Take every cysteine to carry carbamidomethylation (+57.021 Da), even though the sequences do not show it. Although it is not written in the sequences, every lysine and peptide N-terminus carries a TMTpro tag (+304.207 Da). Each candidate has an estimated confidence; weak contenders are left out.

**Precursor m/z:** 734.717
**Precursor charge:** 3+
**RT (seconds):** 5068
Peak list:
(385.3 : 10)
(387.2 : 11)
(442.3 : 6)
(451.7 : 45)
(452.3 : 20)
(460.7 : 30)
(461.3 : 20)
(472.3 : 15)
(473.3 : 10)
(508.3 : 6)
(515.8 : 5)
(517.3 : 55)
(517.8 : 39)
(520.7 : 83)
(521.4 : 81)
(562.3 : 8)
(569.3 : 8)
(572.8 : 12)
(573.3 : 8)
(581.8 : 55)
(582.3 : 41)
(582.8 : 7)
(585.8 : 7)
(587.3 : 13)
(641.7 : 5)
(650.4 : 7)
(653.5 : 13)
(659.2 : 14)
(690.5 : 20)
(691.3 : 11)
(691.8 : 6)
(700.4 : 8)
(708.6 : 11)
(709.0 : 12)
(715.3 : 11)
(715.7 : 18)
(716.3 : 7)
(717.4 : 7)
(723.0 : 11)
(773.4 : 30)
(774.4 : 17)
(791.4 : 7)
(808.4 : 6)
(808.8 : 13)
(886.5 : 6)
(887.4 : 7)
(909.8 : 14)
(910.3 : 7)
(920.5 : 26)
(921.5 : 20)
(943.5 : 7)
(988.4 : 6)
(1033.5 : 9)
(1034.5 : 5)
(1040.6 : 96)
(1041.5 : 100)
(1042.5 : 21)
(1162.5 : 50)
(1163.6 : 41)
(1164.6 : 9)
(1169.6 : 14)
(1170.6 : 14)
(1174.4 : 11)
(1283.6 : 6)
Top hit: N(+0.98)AAQTELEPGLWDSPLR 85%; NAAQ(+0.98)TELEPGLWDSPLR 10%
Mods: deamidation on N1
Explained intensity: 53%
Bonds covered: 12 of 16
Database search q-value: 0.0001
From protein: Glutathione hydrolase proenzyme (KY5_6696, A0A291QJS0)
Order not fixed by the main ion series: N1-A3, P15-R17
Assigned peaks (first sequence):
* 1040.6 = y9
* 520.7 = y9(2+)
* 517.3 = b7(2+)
* 581.8 = b8(2+)
* 1162.5 = b8
* 1163.6 = b8 13C
* 773.4 = y6
* 460.7 = b6(2+)
* 920.5 = b6
* 690.5 = b4
* 715.7 = b11(2+)
* 472.3 = y4
* 1169.6 = y10
* 909.8 = b14(2+)
* 659.2 = b10(2+)
* 587.3 = y5
* 808.8 = b12(2+)
* 572.8 = b8-H2O(2+)
* 387.2 = y6(2+)
* 691.3 = b4 13C
* 385.3 = y3
* 1033.5 = b7
* 569.3 = y5-H2O
* 562.3 = b3
* 943.5 = y8
* 791.4 = b5
* 585.8 = y10(2+)
* 886.5 = y7
* 641.7 = y11(2+)
* 1034.5 = b7 13C

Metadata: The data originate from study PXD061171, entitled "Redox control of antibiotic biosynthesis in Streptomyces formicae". The biological source of the sample is Streptomyces formicae. Experimental condition: material: whole-cell biomass; medium: SFM agar; time: 5 days growth. The enzyme used for digestion was trypsin. Spectra from Orbitrap Eclipse, fragmentation method CID. MS2 resolution: low (0.5 m/z tolerance).